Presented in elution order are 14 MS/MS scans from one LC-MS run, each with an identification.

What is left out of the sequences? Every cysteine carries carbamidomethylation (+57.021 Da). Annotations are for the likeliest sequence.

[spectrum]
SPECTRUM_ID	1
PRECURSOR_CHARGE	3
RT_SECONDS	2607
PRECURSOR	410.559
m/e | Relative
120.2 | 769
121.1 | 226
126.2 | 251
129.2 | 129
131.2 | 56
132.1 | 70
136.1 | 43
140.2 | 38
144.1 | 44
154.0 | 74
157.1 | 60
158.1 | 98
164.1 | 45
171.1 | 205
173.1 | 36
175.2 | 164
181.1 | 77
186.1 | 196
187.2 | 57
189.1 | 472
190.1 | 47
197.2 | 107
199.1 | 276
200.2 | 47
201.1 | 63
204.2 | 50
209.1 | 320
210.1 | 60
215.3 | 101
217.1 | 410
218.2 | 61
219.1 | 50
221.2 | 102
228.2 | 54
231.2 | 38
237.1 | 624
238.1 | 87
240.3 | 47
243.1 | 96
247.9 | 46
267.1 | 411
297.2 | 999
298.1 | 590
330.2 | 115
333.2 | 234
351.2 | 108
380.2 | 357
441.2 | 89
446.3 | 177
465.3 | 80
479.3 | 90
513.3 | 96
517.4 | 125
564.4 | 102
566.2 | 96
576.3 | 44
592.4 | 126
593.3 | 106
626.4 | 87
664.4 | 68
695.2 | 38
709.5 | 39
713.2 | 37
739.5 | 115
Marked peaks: 120.2 -> immonium F | 237.1 -> b2 | 209.1 -> a2 | 333.2 -> y3 | 446.3 -> y4 | 175.2 -> y1 | 517.4 -> y5 | 158.1 -> y1-17 | 566.2 -> b5 | 664.4 -> y6
Top candidate: HVTVEFALGTR
Conf.: 98%
Modifications: none; Chemical formula: C55H88N16O16; Bonds covered: 6 of 10

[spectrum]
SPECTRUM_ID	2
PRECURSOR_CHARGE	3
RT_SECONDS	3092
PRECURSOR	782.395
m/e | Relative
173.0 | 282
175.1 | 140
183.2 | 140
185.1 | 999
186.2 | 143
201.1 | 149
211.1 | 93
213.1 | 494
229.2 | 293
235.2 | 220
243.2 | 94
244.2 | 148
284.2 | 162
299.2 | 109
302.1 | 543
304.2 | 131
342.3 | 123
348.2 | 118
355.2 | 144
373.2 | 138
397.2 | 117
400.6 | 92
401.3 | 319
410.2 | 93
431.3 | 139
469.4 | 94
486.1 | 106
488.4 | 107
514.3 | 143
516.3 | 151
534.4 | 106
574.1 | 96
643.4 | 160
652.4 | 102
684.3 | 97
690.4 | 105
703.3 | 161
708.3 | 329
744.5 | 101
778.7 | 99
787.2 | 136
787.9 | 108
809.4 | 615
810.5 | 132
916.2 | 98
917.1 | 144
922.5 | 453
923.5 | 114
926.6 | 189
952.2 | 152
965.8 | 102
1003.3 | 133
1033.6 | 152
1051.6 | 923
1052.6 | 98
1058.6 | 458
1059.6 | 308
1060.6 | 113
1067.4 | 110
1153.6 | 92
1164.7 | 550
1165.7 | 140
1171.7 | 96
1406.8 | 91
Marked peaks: 185.1 -> a2 | 213.1 -> b2 | 1058.6 -> y9 | 922.5 -> b10-18 | 1059.6 -> y9 13C | 703.3 -> y12(2+) | 952.2 -> y18(2+) | 514.3 -> b5 | 431.3 -> y4 | 342.3 -> b3 or y6(2+) | 1067.4 -> y20(2+) | 299.2 -> y3-18 | 787.9 -> y14(2+) | 1171.7 -> y10 | 243.2 -> y2-17 | 469.4 -> y12(3+) | 1153.6 -> y10-18
Top candidate: IVETAGSNPAPHLPMFHDNGIK
Conf.: 90%
Modifications: none; Chemical formula: C104H161N29O31S; Bonds covered: 8 of 21

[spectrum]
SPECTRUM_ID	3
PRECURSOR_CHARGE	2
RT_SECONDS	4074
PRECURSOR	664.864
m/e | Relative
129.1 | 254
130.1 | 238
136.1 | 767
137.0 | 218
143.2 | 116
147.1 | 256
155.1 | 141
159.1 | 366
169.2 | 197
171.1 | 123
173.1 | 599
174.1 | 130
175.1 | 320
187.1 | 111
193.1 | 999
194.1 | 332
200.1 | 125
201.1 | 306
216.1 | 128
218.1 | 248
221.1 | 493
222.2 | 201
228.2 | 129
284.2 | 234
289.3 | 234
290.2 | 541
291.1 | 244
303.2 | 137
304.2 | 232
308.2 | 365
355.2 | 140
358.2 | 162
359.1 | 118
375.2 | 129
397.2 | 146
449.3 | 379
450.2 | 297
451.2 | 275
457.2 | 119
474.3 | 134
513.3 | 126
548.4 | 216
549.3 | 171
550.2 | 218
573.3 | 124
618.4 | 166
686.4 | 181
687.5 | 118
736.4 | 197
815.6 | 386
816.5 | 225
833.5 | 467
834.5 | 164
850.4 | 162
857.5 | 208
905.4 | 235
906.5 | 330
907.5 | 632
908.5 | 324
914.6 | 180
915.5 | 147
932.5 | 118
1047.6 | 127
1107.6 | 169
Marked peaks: 193.1 -> b2-18 | 136.1 -> immonium Y | 833.5 -> y7 | 175.1 -> y1 | 304.2 -> y2 | 736.4 -> y6 | 914.6 -> y8-18 | 834.5 -> y7 13C | 397.2 -> b4 | 474.3 -> y4 | 1047.6 -> y9 | 457.2 -> y4-17 | 932.5 -> y8
Top candidate: LPADVPVYGLER
Conf.: 98%
Modifications: none; Chemical formula: C61H97N15O18; Bonds covered: 7 of 11

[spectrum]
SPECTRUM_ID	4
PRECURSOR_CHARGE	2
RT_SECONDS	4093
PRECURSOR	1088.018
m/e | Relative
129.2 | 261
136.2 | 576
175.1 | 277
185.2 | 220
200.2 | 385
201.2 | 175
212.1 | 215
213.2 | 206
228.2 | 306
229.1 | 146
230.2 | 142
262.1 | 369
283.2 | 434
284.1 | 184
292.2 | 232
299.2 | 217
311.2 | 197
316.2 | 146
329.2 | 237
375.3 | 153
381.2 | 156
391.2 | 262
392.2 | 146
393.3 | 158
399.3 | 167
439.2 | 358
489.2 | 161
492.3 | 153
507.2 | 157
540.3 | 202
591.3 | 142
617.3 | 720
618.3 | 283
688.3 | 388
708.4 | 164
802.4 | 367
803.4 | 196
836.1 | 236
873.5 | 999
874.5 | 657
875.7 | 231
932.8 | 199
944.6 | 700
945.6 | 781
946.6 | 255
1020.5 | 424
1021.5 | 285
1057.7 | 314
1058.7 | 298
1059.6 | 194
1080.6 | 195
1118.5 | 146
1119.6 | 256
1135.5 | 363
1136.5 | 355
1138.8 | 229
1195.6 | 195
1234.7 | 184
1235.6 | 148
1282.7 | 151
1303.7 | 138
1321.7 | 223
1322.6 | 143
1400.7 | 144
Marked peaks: 873.5 -> y8 | 944.6 -> y9 | 874.5 -> y8 13C | 136.2 -> immonium Y | 688.3 -> y6-17 | 200.2 -> a2 | 1057.7 -> y10 | 228.2 -> b2 | 175.1 -> y1 | 391.2 -> b3 | 329.2 -> y3 | 311.2 -> y3-18 | 489.2 -> b4-17 | 492.3 -> y4 | 1118.5 -> b9 | 591.3 -> y5
Top candidate: NLYDLDCSHIAPANVYGPR
Conf.: 99%
Modifications: only the fixed ones; Chemical formula: C95H143N27O30S; Bonds covered: 9 of 18

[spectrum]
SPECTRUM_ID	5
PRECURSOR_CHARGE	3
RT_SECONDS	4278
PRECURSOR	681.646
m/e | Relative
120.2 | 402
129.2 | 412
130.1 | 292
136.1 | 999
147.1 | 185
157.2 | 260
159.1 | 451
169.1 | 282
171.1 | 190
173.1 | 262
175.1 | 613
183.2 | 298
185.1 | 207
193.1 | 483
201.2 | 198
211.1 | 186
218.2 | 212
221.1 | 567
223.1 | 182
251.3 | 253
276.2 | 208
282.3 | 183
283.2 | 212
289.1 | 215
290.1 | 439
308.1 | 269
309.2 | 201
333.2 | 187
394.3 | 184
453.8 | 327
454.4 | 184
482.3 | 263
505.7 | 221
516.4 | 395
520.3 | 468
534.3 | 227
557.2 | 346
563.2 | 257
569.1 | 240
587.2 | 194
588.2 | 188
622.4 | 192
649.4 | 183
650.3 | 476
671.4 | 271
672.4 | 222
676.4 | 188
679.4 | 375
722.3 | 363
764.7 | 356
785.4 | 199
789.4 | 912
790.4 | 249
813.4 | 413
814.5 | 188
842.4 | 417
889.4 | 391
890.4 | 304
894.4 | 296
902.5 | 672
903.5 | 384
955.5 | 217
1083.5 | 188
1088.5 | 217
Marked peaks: 136.1 -> immonium Y | 175.1 -> y1 | 650.3 -> b7 | 290.1 -> y2 | 842.4 -> y6 | 813.4 -> b8 | 120.2 -> immonium F | 516.4 -> y4 | 889.4 -> y14(2+) | 679.4 -> y5 | 764.7 -> b13(2+) | 482.3 -> b5 | 157.2 -> y1-18 | 1088.5 -> b10 | 955.5 -> y7 | 1083.5 -> y8 | 814.5 -> b8 13C
Top candidate: HAGDTPAYFQLYYPEDR
Conf.: 99%
Modifications: none; Chemical formula: C94H127N23O29; Bonds covered: 11 of 16

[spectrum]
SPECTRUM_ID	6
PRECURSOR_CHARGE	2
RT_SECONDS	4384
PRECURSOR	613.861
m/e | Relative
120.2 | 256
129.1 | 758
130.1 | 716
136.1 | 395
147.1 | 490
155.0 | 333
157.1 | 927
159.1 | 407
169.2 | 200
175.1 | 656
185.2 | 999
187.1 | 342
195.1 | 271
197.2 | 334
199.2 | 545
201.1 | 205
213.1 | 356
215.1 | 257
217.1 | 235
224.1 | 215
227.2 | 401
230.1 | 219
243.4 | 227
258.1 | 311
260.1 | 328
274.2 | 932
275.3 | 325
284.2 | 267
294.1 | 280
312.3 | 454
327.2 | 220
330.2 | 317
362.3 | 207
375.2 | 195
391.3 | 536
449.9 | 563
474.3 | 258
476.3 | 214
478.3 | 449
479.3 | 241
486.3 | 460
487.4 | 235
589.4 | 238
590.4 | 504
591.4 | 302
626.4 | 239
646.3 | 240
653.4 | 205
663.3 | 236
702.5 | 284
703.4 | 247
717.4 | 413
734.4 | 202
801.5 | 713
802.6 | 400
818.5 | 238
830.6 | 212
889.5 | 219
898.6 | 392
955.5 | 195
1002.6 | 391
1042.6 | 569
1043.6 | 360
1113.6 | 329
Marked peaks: 185.2 -> b2 | 157.1 -> a2 | 129.1 -> y1-18 | 801.5 -> y7 | 1042.6 -> y10 | 449.9 -> y8(2+) | 391.3 -> y3 | 147.1 -> y1 | 478.3 -> y4 | 802.6 -> y7 13C | 898.6 -> y8 | 1043.6 -> y10 13C | 1113.6 -> y11 | 294.1 -> y2 | 120.2 -> immonium F | 818.5 -> b9-18 | 955.5 -> y9
Top candidate: IASGPPLLSPFK
Conf.: 99%
Modifications: none; Chemical formula: C59H95N13O15; Bonds covered: 9 of 11

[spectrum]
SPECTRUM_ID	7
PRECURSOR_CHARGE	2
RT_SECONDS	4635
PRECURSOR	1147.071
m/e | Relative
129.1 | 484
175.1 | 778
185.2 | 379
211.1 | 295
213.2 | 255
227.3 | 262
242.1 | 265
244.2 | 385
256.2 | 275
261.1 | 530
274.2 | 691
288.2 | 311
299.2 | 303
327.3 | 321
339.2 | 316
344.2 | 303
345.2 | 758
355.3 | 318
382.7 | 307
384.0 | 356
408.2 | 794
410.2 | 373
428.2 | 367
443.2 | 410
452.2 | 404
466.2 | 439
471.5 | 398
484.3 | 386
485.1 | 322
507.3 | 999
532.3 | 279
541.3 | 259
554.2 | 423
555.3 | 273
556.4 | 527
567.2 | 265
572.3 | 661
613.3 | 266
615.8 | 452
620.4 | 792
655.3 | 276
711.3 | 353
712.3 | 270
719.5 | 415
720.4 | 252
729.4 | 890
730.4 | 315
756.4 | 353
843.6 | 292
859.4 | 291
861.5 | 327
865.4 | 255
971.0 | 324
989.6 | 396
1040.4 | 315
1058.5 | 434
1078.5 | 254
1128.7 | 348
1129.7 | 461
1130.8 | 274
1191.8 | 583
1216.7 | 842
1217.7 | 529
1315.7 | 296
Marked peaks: 507.3 -> y4 | 408.2 -> y3 | 620.4 -> y5 | 274.2 -> b3 | 1191.8 -> y12 | 261.1 -> y2 | 129.1 -> y1-18 | 719.5 -> y6 | 989.6 -> y10 | 756.4 -> b9-18 | 861.5 -> b10 or y8 | 843.6 -> y8-18 | 256.2 -> b3-18 | 541.3 -> b6-18 | 720.4 -> y6 13C
Top candidate: DGTITAGSASQISDGAAAVIVM[+15.9949]NK
Conf.: 90%
Modifications: oxidation on M22; Chemical formula: C94H161N27O37S; Bonds covered: 8 of 23

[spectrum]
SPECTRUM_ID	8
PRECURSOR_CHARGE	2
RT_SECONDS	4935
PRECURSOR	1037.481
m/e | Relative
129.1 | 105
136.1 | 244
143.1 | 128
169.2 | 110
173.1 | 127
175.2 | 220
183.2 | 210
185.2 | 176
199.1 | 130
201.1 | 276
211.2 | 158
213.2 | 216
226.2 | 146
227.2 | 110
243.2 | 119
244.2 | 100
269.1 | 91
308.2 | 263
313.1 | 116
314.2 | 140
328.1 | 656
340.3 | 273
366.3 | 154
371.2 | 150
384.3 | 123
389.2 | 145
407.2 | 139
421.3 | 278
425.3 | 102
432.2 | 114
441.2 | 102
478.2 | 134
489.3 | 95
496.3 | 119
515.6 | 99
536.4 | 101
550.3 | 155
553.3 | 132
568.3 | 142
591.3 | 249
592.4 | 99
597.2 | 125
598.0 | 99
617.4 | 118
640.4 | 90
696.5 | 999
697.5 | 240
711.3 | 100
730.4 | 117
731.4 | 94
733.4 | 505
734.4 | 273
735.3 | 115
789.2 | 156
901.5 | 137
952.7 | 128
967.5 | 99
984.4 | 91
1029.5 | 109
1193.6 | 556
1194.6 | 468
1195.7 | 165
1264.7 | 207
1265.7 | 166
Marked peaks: 1193.6 -> y10 | 1194.6 -> y10 13C | 591.3 -> y5 | 175.2 -> y1 | 1264.7 -> y11 | 1265.7 -> y11 13C | 789.2 -> y15(2+) | 389.2 -> y3-18 | 407.2 -> y3 | 478.2 -> y4 | 143.1 -> a2 | 952.7 -> y18(2+) | 592.4 -> y5 13C | 967.5 -> y8
Top candidate: GIPDDPAGSAPENFDLATMR
Conf.: 90%
Modifications: none; Chemical formula: C88H136N24O32S; Bonds covered: 9 of 19

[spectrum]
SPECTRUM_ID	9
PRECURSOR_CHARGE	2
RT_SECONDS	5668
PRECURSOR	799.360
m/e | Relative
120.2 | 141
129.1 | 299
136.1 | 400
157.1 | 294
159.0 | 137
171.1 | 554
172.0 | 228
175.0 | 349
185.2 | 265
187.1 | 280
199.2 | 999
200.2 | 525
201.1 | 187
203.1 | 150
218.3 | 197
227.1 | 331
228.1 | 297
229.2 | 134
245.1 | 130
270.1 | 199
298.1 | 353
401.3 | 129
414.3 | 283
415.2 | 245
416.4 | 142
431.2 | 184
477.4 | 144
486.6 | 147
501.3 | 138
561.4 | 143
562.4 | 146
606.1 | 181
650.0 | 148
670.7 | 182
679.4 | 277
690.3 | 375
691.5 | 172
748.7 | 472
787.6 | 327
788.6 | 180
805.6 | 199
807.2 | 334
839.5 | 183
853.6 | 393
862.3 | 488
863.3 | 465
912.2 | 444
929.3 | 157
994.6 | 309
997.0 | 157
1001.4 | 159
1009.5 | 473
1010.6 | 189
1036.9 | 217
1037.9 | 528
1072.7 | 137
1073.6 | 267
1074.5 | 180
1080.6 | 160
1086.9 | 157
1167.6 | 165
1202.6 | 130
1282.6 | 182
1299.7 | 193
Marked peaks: 862.3 -> y7 | 1009.5 -> y8 | 690.3 -> y5 | 298.1 -> b3-18 | 175.0 -> y1 or a2 | 157.1 -> y1-18 | 185.2 -> b2-18 | 805.6 -> y6 | 270.1 -> y2-18 | 1010.6 -> y8 13C | 431.2 -> b4 | 1282.6 -> y11 | 691.5 -> y5 13C | 1167.6 -> y10 | 1080.6 -> y9 | 203.1 -> b2 | 120.2 -> immonium F | 159.0 -> immonium W
Top candidate: SDLDSAFGDWESIR
Conf.: 99%
Modifications: none; Chemical formula: C69H100N18O26; Bonds covered: 8 of 13

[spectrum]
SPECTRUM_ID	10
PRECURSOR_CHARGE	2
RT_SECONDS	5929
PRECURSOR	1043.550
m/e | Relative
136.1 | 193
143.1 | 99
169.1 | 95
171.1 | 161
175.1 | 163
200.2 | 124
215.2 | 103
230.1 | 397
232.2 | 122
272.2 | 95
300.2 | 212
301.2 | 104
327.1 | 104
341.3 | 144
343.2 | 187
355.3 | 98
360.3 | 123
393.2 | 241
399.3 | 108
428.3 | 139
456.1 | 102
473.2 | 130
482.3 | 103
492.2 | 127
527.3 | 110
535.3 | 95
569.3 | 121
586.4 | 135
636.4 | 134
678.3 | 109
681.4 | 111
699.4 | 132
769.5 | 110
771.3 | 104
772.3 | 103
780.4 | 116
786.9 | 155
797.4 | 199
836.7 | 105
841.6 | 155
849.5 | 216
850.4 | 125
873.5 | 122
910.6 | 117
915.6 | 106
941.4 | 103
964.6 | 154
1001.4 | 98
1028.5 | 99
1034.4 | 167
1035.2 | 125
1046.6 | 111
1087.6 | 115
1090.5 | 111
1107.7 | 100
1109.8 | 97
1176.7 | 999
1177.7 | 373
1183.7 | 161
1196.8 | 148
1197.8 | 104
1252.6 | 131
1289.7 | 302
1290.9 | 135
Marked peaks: 1176.7 -> y11 | 1177.7 -> y11 13C | 1289.7 -> y12 | 797.4 -> b9 | 343.2 -> b4 | 1034.4 -> precursor-18(2+) | 175.1 -> y1 | 964.6 -> y9 | 428.3 -> a5 | 1290.9 -> y12 13C | 636.4 -> y5 | 910.6 -> b10 | 780.4 -> b9-17 | 681.4 -> b8-17 | 769.5 -> a9 | 527.3 -> b6 | 456.1 -> b5 | 535.3 -> y4
Top candidate: IDGGIAGNVIPDAASVTVNFR
Conf.: 90%
Modifications: none; Chemical formula: C91H148N26O30; Bonds covered: 9 of 20

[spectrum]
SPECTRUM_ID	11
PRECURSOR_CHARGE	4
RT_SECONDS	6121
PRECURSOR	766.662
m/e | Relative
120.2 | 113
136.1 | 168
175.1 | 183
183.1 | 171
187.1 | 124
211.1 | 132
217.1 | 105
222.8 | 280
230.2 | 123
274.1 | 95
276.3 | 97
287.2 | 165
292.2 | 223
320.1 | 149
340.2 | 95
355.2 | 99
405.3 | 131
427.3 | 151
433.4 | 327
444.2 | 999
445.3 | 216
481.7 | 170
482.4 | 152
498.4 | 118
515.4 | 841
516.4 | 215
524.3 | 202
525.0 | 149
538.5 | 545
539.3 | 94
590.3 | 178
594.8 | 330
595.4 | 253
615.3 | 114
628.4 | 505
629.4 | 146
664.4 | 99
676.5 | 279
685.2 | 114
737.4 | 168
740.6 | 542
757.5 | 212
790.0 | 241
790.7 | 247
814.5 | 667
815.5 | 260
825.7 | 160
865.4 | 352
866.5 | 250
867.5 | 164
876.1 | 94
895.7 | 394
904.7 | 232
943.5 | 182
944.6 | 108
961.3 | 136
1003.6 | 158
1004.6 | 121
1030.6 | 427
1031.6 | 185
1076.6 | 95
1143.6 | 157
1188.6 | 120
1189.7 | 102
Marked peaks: 444.2 -> y4 | 515.4 -> y5 | 814.5 -> y8 | 538.5 -> b9(2+) | 740.6 -> b12(2+) | 628.4 -> y6 | 1030.6 -> y10 | 895.7 -> b16-18(2+) | 865.4 -> b7 | 594.8 -> b10(2+) | 433.4 -> b7(2+) | 222.8 -> y4(2+) | 676.5 -> b11(2+) | 815.5 -> y8 13C | 866.5 -> b7 13C | 790.0 -> b13(2+) | 904.7 -> b16(2+) | 445.3 -> y4 13C | 516.4 -> y5 13C | 757.5 -> y7 | 1031.6 -> y10 13C | 175.1 -> y1 | 943.5 -> y9 | 590.3 -> b5 | 136.1 -> immonium Y | 737.4 -> b6 | 825.7 -> b14(2+) | 1143.6 -> y11 | 427.3 -> y4-17 | 629.4 -> y6 13C | 961.3 -> b17(2+) | 1188.6 -> b10 | 120.2 -> immonium F | 1189.7 -> b10 13C | 276.3 -> y2 | 340.2 -> b3 | 876.1 -> b15(2+)
Top candidate: TTHHLFQPLLYQVATGIISEGEIAPATR
Conf.: 99%
Modifications: none; Chemical formula: C139H219N37O41; Bonds covered: 22 of 27

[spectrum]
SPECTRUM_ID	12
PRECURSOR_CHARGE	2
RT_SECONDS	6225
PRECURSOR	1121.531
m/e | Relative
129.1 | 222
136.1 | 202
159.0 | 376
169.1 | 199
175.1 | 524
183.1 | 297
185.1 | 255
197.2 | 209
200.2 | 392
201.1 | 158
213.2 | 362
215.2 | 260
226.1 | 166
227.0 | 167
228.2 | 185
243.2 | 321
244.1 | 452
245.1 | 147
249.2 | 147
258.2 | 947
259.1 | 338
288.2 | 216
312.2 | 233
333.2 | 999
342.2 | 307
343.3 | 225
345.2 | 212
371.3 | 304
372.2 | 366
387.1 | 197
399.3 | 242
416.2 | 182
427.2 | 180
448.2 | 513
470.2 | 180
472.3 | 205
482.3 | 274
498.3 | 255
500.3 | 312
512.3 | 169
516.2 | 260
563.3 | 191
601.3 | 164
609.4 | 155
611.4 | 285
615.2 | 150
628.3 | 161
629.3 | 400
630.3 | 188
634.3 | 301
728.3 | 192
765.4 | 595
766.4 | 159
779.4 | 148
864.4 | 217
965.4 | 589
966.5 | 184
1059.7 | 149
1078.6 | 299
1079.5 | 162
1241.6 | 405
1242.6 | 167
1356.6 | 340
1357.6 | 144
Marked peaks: 333.2 -> y3 | 258.2 -> b3 | 765.4 -> y7 | 965.4 -> y9 | 175.1 -> y1 | 448.2 -> y4 | 1241.6 -> y11 | 629.3 -> b6 | 159.0 -> b2 | 1356.6 -> y12 | 500.3 -> b5 | 371.3 -> b4 | 634.3 -> y6 | 1078.6 -> y10 | 611.4 -> b6-18 | 482.3 -> b5-18 | 864.4 -> y8 | 472.3 -> a5 | 136.1 -> immonium Y | 728.3 -> b7 | 563.3 -> y5 | 630.3 -> b6 13C | 966.5 -> y9 13C | 1242.6 -> y11 13C | 601.3 -> a6 | 1079.5 -> y10 13C | 766.4 -> y7 13C | 1357.6 -> y12 13C
Top candidate: TGVIEEVSADYITVMADDGTR
Conf.: 99%
Modifications: none; Chemical formula: C94H152N24O37S; Bonds covered: 17 of 20

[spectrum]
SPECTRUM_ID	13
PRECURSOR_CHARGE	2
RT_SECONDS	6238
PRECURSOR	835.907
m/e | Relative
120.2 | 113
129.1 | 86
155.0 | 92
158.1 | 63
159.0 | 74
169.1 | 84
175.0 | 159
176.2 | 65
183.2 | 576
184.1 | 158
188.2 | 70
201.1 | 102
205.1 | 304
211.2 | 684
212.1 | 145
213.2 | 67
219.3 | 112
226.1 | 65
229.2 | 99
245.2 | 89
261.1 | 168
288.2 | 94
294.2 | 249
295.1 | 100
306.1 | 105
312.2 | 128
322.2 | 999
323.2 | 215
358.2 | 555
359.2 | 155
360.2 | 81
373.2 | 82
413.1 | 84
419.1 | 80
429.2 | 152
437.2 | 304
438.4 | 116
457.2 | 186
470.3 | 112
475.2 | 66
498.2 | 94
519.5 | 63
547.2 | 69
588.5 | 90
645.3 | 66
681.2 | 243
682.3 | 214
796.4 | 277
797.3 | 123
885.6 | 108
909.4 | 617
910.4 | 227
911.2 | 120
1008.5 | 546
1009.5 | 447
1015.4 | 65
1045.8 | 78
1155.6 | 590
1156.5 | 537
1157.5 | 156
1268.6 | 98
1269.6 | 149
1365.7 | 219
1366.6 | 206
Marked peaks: 322.2 -> y2 | 909.4 -> y7 | 1155.6 -> y9 | 1008.5 -> y8 | 1156.5 -> y9 13C | 1009.5 -> y8 13C | 205.1 -> b2 | 437.2 -> y3 | 796.4 -> y6 | 681.2 -> y5 | 910.4 -> y7 13C | 1365.7 -> y11 | 1366.6 -> y11 13C | 175.0 -> y1 | 797.3 -> y6 13C | 438.4 -> y3 13C | 306.1 -> b3 | 1268.6 -> y10 | 288.2 -> b3-18 | 498.2 -> b5-18 | 645.3 -> b6-18 | 158.1 -> y1-17
Top candidate: FGTPLFVIDEDDFR
Conf.: 99%
Modifications: none; Chemical formula: C78H111N17O24; Bonds covered: 11 of 13

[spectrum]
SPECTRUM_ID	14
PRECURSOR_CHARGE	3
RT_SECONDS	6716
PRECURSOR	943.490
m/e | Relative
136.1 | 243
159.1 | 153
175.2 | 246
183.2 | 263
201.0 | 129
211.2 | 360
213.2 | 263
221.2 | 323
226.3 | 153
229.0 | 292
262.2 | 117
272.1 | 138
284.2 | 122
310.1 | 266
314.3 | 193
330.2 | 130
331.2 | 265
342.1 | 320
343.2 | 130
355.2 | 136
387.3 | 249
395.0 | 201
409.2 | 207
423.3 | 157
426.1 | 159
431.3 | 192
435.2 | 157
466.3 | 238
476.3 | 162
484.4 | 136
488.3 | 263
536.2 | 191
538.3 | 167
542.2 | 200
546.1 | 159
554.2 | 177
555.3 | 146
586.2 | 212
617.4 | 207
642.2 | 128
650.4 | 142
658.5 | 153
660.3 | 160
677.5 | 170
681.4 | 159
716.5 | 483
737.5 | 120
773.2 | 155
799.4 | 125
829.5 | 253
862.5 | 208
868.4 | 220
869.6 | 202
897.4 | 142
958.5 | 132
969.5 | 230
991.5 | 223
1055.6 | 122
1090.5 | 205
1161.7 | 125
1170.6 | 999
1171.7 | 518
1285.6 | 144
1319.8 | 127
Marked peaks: 1170.6 -> y10 | 1171.7 -> y10 13C | 716.5 -> y6 | 221.2 -> a2 | 488.3 -> y4 | 829.5 -> y7 | 387.3 -> y3 | 175.2 -> y1 | 991.5 -> b19-18(2+) | 617.4 -> y5 | 476.3 -> b5 | 660.3 -> b7-18 | 1285.6 -> y11 | 650.4 -> a7 | 958.5 -> y8 | 1055.6 -> y9-18
Top candidate: TFGGLDSIPLVLDTNDPDEIVETLVR
Conf.: 90%
Modifications: none; Chemical formula: C125H202N30O44; Bonds covered: 10 of 25

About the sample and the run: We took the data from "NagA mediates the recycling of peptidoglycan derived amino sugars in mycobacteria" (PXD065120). Sampled organism(s): Mycolicibacterium smegmatis. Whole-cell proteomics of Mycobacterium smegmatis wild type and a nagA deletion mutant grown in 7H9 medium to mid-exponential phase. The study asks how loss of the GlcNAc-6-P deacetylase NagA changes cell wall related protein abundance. Conditions of this sample: material: whole cells; medium: Middlebrook 7H9; time: mid-exponential phase (OD600 0.8); genotype: wild type. Digestion protease: trypsin. For these measurements the instrument was Orbitrap Fusion. Fragment tolerance: 0.5 m/z.